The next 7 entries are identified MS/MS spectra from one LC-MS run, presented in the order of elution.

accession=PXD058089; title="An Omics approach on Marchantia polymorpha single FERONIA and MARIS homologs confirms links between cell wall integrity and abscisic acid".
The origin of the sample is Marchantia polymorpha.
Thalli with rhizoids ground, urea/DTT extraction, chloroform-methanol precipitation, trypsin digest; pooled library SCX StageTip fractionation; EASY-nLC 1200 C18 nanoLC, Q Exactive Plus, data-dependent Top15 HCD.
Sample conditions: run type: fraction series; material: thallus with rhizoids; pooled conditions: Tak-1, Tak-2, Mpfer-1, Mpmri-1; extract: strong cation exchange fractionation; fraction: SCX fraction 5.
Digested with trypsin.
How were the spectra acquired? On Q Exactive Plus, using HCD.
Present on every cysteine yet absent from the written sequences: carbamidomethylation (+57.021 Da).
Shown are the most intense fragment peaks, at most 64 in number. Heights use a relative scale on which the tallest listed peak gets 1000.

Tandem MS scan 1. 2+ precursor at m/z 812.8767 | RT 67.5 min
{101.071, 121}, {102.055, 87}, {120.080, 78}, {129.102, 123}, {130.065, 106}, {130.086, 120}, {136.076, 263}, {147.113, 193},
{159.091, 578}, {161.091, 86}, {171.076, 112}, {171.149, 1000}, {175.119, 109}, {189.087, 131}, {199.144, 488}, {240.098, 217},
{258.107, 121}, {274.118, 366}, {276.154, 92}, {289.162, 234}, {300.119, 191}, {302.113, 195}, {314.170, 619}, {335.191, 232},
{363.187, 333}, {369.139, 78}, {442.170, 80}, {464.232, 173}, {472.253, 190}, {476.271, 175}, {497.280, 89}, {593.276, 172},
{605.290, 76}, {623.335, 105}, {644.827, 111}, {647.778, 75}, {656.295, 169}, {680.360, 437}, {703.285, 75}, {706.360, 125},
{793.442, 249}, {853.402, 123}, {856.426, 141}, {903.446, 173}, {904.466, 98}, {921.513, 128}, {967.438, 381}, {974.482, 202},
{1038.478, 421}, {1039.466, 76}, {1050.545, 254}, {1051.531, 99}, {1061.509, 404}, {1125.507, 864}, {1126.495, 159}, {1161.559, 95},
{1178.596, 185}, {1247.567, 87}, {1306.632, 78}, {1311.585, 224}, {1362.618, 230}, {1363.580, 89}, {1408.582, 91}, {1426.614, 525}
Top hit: VVDWSANM[Oxidation]LEESTK
Estimated confidence: 0.99
Explained peaks:
{101.071, 121} unassigned, {102.055, 87} imm. E, {120.080, 78} unassigned, {129.102, 123} y1-H2O, {130.065, 106} unassigned, {130.086, 120} y1-NH3, {136.076, 263} unassigned, {147.113, 193} y1,
{159.091, 578} imm. W, {161.091, 86} int ST-CO, {171.076, 112} int ST-H2O, {171.149, 1000} a2, {175.119, 109} unassigned, {189.087, 131} int ST, {199.144, 488} b2, {240.098, 217} unassigned,
{258.107, 121} unassigned, {274.118, 366} int WS, {276.154, 92} unassigned, {289.162, 234} unassigned, {300.119, 191} unassigned, {302.113, 195} int DW, {314.170, 619} b3, {335.191, 232} y3,
{363.187, 333} unassigned, {369.139, 78} unassigned, {442.170, 80} unassigned, {464.232, 173} y4, {472.253, 190} unassigned, {476.271, 175} unassigned, {497.280, 89} unassigned, {593.276, 172} y5,
{605.290, 76} unassigned, {623.335, 105} unassigned, {644.827, 111} unassigned, {647.778, 75} y11-NH3^2, {656.295, 169} y11^2, {680.360, 437} unassigned, {703.285, 75} unassigned, {706.360, 125} y6,
{793.442, 249} unassigned, {853.402, 123} y7, {856.426, 141} unassigned, {903.446, 173} y8-CH4SO, {904.466, 98} unassigned, {921.513, 128} unassigned, {967.438, 381} y8, {974.482, 202} y9-CH4SO,
{1038.478, 421} y9, {1039.466, 76} unassigned, {1050.545, 254} unassigned, {1051.531, 99} unassigned, {1061.509, 404} y10-CH4SO, {1125.507, 864} y10, {1126.495, 159} unassigned, {1161.559, 95} unassigned,
{1178.596, 185} unassigned, {1247.567, 87} unassigned, {1306.632, 78} unassigned, {1311.585, 224} y11, {1362.618, 230} y12-CH4SO, {1363.580, 89} unassigned, {1408.582, 91} unassigned, {1426.614, 525} y12

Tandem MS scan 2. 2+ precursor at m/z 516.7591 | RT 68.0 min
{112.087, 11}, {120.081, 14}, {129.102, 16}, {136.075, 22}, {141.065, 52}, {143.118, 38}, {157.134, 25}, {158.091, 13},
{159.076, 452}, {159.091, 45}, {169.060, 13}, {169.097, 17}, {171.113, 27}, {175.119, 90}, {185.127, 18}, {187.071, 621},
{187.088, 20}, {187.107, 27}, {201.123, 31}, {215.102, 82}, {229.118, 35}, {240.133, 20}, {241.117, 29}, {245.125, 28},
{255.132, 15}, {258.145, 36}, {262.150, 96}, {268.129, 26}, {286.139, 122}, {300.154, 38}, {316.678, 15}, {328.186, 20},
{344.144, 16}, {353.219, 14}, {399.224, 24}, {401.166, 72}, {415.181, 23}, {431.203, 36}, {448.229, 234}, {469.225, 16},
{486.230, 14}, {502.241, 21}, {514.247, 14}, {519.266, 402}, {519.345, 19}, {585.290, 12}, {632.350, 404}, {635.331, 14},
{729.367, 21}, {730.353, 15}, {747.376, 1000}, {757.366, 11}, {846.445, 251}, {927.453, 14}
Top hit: DAVDLAWSR
Estimated confidence: 0.99
Explained peaks:
{112.087, 11} imm. R-NH3, {120.081, 14} unassigned, {129.102, 16} unassigned, {136.075, 22} unassigned, {141.065, 52} unassigned, {143.118, 38} int AV-CO, {157.134, 25} int LA-CO, {158.091, 13} y1-NH3,
{159.076, 452} a2, {159.091, 45} imm. W, {169.060, 13} b2-H2O, {169.097, 17} unassigned, {171.113, 27} int AV, {175.119, 90} y1, {185.127, 18} int LA, {187.071, 621} b2,
{187.088, 20} unassigned, {187.107, 27} int VD-CO, {201.123, 31} int DL-CO, {215.102, 82} int VD, {229.118, 35} int DL, {240.133, 20} unassigned, {241.117, 29} unassigned, {245.125, 28} y2-NH3,
{255.132, 15} unassigned, {258.145, 36} a3, {262.150, 96} y2, {268.129, 26} b3-H2O, {286.139, 122} b3, {300.154, 38} int DLA, {316.678, 15} y5^2, {328.186, 20} int VDL,
{344.144, 16} unassigned, {353.219, 14} unassigned, {399.224, 24} int AVDL, {401.166, 72} b4, {415.181, 23} unassigned, {431.203, 36} y3-NH3, {448.229, 234} y3, {469.225, 16} unassigned,
{486.230, 14} unassigned, {502.241, 21} y4-NH3, {514.247, 14} b5, {519.266, 402} y4, {519.345, 19} unassigned, {585.290, 12} b6, {632.350, 404} y5, {635.331, 14} unassigned,
{729.367, 21} y6-H2O, {730.353, 15} y6-NH3, {747.376, 1000} y6, {757.366, 11} unassigned, {846.445, 251} y7, {927.453, 14} unassigned

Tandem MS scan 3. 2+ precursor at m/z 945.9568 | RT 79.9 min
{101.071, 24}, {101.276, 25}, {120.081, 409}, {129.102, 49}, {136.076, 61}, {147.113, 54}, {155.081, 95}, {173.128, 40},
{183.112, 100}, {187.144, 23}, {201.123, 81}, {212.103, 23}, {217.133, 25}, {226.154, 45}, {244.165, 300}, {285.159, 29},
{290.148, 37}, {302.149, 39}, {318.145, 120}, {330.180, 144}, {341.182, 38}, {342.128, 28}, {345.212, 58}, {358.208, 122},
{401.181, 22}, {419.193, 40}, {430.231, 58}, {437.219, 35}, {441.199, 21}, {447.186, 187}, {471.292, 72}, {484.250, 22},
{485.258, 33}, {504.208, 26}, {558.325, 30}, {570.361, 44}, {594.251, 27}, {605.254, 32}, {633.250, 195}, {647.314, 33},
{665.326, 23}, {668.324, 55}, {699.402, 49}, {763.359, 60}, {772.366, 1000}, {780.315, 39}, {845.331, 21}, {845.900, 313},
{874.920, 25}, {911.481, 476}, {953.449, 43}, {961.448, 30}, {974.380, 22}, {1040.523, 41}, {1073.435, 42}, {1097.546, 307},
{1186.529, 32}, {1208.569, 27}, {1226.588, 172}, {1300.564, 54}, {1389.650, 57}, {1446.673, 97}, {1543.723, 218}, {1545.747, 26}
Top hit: VTFPGYEGEPDEVLNPK
Estimated confidence: 0.99
Explained peaks:
{101.071, 24} unassigned, {101.276, 25} unassigned, {120.081, 409} imm. F, {129.102, 49} y1-H2O, {136.076, 61} imm. Y, {147.113, 54} y1, {155.081, 95} int PG, {173.128, 40} a2,
{183.112, 100} b2-H2O, {187.144, 23} unassigned, {201.123, 81} b2, {212.103, 23} int NP, {217.133, 25} unassigned, {226.154, 45} y2-H2O, {244.165, 300} y2, {285.159, 29} unassigned,
{290.148, 37} unassigned, {302.149, 39} int FPG, {318.145, 120} int PGY, {330.180, 144} b3-H2O, {341.182, 38} y3-NH3, {342.128, 28} int EPD, {345.212, 58} unassigned, {358.208, 122} y3,
{401.181, 22} unassigned, {419.193, 40} unassigned, {430.231, 58} unassigned, {437.219, 35} unassigned, {441.199, 21} int PDEV, {447.186, 187} int PGYE, {471.292, 72} y4, {484.250, 22} b5-H2O,
{485.258, 33} unassigned, {504.208, 26} int PGYEG, {558.325, 30} unassigned, {570.361, 44} y5, {594.251, 27} unassigned, {605.254, 32} unassigned, {633.250, 195} int PGYEGE, {647.314, 33} b6-H2O,
{665.326, 23} b6, {668.324, 55} int PDEVLN, {699.402, 49} y6, {763.359, 60} y14-H2O^2, {772.366, 1000} y14^2, {780.315, 39} unassigned, {845.331, 21} unassigned, {845.900, 313} y15^2,
{874.920, 25} unassigned, {911.481, 476} y8, {953.449, 43} unassigned, {961.448, 30} unassigned, {974.380, 22} unassigned, {1040.523, 41} y9, {1073.435, 42} unassigned, {1097.546, 307} y10,
{1186.529, 32} unassigned, {1208.569, 27} y11-H2O, {1226.588, 172} y11, {1300.564, 54} unassigned, {1389.650, 57} y12, {1446.673, 97} y13, {1543.723, 218} y14, {1545.747, 26} unassigned

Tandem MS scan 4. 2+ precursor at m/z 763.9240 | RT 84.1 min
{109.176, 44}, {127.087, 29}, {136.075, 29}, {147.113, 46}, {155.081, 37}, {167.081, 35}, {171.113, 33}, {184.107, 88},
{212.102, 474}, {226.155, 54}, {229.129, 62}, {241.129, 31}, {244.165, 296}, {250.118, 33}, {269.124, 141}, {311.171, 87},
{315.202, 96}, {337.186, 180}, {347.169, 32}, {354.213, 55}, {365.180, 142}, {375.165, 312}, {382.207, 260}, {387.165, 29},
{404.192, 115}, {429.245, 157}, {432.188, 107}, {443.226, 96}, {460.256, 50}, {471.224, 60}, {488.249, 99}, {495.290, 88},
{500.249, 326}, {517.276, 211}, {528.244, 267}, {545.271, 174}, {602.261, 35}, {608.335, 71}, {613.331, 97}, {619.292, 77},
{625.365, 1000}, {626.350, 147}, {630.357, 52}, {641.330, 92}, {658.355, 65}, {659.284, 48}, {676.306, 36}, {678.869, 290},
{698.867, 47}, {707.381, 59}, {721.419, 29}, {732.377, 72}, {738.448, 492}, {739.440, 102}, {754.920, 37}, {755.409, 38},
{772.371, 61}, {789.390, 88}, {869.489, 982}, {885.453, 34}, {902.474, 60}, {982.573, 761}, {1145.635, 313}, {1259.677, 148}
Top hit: LGPNYLMLPVNAPK
Estimated confidence: 0.99
Explained peaks:
{109.176, 44} unassigned, {127.087, 29} int GP-CO, {136.075, 29} imm. Y, {147.113, 46} y1, {155.081, 37} int GP, {167.081, 35} unassigned, {171.113, 33} b2, {184.107, 88} int PN-CO,
{212.102, 474} int PN, {226.155, 54} y2-H2O, {229.129, 62} unassigned, {241.129, 31} unassigned, {244.165, 296} y2, {250.118, 33} unassigned, {269.124, 141} int GPN, {311.171, 87} int PVN,
{315.202, 96} y3, {337.186, 180} unassigned, {347.169, 32} unassigned, {354.213, 55} a4, {365.180, 142} b4-NH3, {375.165, 312} int PNY, {382.207, 260} b4, {387.165, 29} unassigned,
{404.192, 115} unassigned, {429.245, 157} y4, {432.188, 107} int GPNY, {443.226, 96} unassigned, {460.256, 50} unassigned, {471.224, 60} unassigned, {488.249, 99} int PNYL, {495.290, 88} unassigned,
{500.249, 326} unassigned, {517.276, 211} a5, {528.244, 267} b5-NH3, {545.271, 174} b5, {602.261, 35} unassigned, {608.335, 71} y6-NH3, {613.331, 97} unassigned, {619.292, 77} int PNYLM,
{625.365, 1000} y6, {626.350, 147} unassigned, {630.357, 52} a6, {641.330, 92} b6-NH3, {658.355, 65} b6, {659.284, 48} unassigned, {676.306, 36} unassigned, {678.869, 290} y12^2,
{698.867, 47} y13-NH3^2, {707.381, 59} y13^2, {721.419, 29} y7-NH3, {732.377, 72} int PNYLML, {738.448, 492} y7, {739.440, 102} unassigned, {754.920, 37} p-H2O^2, {755.409, 38} p-NH3^2,
{772.371, 61} b7-NH3, {789.390, 88} b7, {869.489, 982} y8, {885.453, 34} b8-NH3, {902.474, 60} b8, {982.573, 761} y9, {1145.635, 313} y10, {1259.677, 148} y11

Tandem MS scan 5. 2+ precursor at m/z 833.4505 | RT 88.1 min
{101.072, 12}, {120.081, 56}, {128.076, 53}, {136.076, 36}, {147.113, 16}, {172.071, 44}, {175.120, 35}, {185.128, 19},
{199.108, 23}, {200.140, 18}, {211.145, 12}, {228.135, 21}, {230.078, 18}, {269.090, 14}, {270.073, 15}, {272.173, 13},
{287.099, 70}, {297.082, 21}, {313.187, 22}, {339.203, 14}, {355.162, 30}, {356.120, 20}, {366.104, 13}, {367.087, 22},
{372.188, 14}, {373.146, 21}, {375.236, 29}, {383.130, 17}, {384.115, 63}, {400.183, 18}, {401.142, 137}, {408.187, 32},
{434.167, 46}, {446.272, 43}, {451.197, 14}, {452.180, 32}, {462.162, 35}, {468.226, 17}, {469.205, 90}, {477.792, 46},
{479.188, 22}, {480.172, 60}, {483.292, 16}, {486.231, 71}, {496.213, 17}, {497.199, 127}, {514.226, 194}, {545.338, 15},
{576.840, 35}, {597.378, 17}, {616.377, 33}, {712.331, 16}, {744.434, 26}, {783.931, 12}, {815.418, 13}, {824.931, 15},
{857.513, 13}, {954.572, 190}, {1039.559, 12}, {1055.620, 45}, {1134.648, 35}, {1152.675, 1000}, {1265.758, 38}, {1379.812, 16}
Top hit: NGDNLPTPLQAVASLR
Estimated confidence: 0.99
Explained peaks:
{101.072, 12} imm. Q, {120.081, 56} unassigned, {128.076, 53} unassigned, {136.076, 36} unassigned, {147.113, 16} unassigned, {172.071, 44} b2, {175.120, 35} y1, {185.128, 19} unassigned,
{199.108, 23} int PT, {200.140, 18} int NL-CO, {211.145, 12} int LP, {228.135, 21} int NL, {230.078, 18} int DN, {269.090, 14} b3-H2O, {270.073, 15} b3-NH3, {272.173, 13} unassigned,
{287.099, 70} b3, {297.082, 21} unassigned, {313.187, 22} int LQA, {339.203, 14} int PLQ, {355.162, 30} unassigned, {356.120, 20} unassigned, {366.104, 13} unassigned, {367.087, 22} unassigned,
{372.188, 14} unassigned, {373.146, 21} a4, {375.236, 29} y3, {383.130, 17} b4-H2O, {384.115, 63} b4-NH3, {400.183, 18} int GDNL, {401.142, 137} b4, {408.187, 32} unassigned,
{434.167, 46} unassigned, {446.272, 43} y4, {451.197, 14} unassigned, {452.180, 32} unassigned, {462.162, 35} unassigned, {468.226, 17} unassigned, {469.205, 90} unassigned, {477.792, 46} y9^2,
{479.188, 22} unassigned, {480.172, 60} unassigned, {483.292, 16} unassigned, {486.231, 71} a5, {496.213, 17} b5-H2O, {497.199, 127} b5-NH3, {514.226, 194} b5, {545.338, 15} y5,
{576.840, 35} y11^2, {597.378, 17} unassigned, {616.377, 33} y6, {712.331, 16} b7, {744.434, 26} y7, {783.931, 12} unassigned, {815.418, 13} unassigned, {824.931, 15} p-NH3^2,
{857.513, 13} y8, {954.572, 190} y9, {1039.559, 12} unassigned, {1055.620, 45} y10, {1134.648, 35} unassigned, {1152.675, 1000} y11, {1265.758, 38} y12, {1379.812, 16} y13

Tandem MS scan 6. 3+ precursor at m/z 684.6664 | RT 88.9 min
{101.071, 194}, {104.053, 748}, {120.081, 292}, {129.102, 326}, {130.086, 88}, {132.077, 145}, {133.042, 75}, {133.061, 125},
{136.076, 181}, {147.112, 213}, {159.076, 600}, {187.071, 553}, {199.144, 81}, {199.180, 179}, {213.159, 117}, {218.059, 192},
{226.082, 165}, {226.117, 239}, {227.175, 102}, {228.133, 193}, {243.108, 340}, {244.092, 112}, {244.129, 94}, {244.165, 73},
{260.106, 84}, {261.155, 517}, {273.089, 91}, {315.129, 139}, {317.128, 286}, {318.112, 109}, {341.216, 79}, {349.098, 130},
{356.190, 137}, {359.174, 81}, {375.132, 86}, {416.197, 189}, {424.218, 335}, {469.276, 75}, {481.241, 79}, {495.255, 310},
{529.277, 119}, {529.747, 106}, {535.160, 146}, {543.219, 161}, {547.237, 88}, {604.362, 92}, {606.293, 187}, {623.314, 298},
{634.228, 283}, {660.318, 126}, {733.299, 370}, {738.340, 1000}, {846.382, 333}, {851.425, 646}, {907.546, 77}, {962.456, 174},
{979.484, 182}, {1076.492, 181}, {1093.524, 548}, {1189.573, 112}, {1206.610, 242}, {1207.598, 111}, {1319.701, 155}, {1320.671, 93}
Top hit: DAMGCVVLINQLDQAYNK
Estimated confidence: 0.99
Explained peaks:
{101.071, 194} imm. Q, {104.053, 748} imm. M, {120.081, 292} unassigned, {129.102, 326} y1-H2O, {130.086, 88} y1-NH3, {132.077, 145} unassigned, {133.042, 75} imm. C(cam), {133.061, 125} unassigned,
{136.076, 181} imm. Y, {147.112, 213} y1, {159.076, 600} a2, {187.071, 553} b2, {199.144, 81} int VV, {199.180, 179} int LI-CO, {213.159, 117} int VL, {218.059, 192} int GC,
{226.082, 165} unassigned, {226.117, 239} unassigned, {227.175, 102} int LI, {228.133, 193} int IN, {243.108, 340} int NQ, {244.092, 112} int DQ, {244.129, 94} y2-NH3, {244.165, 73} unassigned,
{260.106, 84} int CV, {261.155, 517} y2, {273.089, 91} unassigned, {315.129, 139} int DQA, {317.128, 286} int GCV, {318.112, 109} b3, {341.216, 79} int LIN, {349.098, 130} int MGC,
{356.190, 137} int INQ, {359.174, 81} int CVV, {375.132, 86} b4, {416.197, 189} int GCVV, {424.218, 335} y3, {469.276, 75} int LINQ, {481.241, 79} y8-H2O^2, {495.255, 310} y4,
{529.277, 119} unassigned, {529.747, 106} unassigned, {535.160, 146} b5, {543.219, 161} unassigned, {547.237, 88} unassigned, {604.362, 92} unassigned, {606.293, 187} unassigned, {623.314, 298} y5,
{634.228, 283} b6, {660.318, 126} unassigned, {733.299, 370} b7, {738.340, 1000} y6, {846.382, 333} b8, {851.425, 646} y7, {907.546, 77} unassigned, {962.456, 174} y8-NH3,
{979.484, 182} y8, {1076.492, 181} y9-NH3, {1093.524, 548} y9, {1189.573, 112} y10-NH3, {1206.610, 242} y10, {1207.598, 111} unassigned, {1319.701, 155} y11, {1320.671, 93} unassigned

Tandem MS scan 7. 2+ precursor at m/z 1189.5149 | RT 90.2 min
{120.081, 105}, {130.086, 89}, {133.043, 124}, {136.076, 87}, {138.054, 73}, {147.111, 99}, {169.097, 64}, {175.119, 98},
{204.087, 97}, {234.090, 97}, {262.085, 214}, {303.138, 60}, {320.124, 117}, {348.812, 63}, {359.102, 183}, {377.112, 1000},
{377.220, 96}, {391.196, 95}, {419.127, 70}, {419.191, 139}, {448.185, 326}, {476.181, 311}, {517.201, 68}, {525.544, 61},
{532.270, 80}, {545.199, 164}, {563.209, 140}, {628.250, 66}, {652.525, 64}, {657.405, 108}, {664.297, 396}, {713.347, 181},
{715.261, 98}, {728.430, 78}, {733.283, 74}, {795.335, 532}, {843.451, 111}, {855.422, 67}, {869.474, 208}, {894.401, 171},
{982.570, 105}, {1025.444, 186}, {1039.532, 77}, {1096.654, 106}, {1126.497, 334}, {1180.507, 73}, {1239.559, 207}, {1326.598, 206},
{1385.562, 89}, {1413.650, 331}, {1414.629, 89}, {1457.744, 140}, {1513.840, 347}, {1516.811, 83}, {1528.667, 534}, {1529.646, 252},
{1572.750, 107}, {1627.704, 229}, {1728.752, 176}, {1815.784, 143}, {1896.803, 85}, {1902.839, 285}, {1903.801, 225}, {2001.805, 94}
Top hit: CTDVSSTVDSSLTMVMGDDMVK
Estimated confidence: 0.99
Explained peaks:
{120.081, 105} unassigned, {130.086, 89} y1-NH3, {133.043, 124} a1, {136.076, 87} unassigned, {138.054, 73} unassigned, {147.111, 99} y1, {169.097, 64} unassigned, {175.119, 98} unassigned,
{204.087, 97} unassigned, {234.090, 97} a2, {262.085, 214} b2, {303.138, 60} unassigned, {320.124, 117} unassigned, {348.812, 63} unassigned, {359.102, 183} b3-H2O, {377.112, 1000} b3,
{377.220, 96} y3, {391.196, 95} unassigned, {419.127, 70} unassigned, {419.191, 139} unassigned, {448.185, 326} a4, {476.181, 311} b4, {517.201, 68} unassigned, {525.544, 61} unassigned,
{532.270, 80} unassigned, {545.199, 164} b5-H2O, {563.209, 140} b5, {628.250, 66} unassigned, {652.525, 64} unassigned, {657.405, 108} unassigned, {664.297, 396} y6, {713.347, 181} unassigned,
{715.261, 98} unassigned, {728.430, 78} unassigned, {733.283, 74} b7-H2O, {795.335, 532} y7, {843.451, 111} unassigned, {855.422, 67} unassigned, {869.474, 208} unassigned, {894.401, 171} y8,
{982.570, 105} unassigned, {1025.444, 186} y9, {1039.532, 77} unassigned, {1096.654, 106} unassigned, {1126.497, 334} y10, {1180.507, 73} p-H2O^2, {1239.559, 207} y11, {1326.598, 206} y12,
{1385.562, 89} unassigned, {1413.650, 331} y13, {1414.629, 89} unassigned, {1457.744, 140} unassigned, {1513.840, 347} unassigned, {1516.811, 83} unassigned, {1528.667, 534} y14, {1529.646, 252} unassigned,
{1572.750, 107} unassigned, {1627.704, 229} unassigned, {1728.752, 176} y16, {1815.784, 143} y17, {1896.803, 85} unassigned, {1902.839, 285} y18, {1903.801, 225} unassigned, {2001.805, 94} b19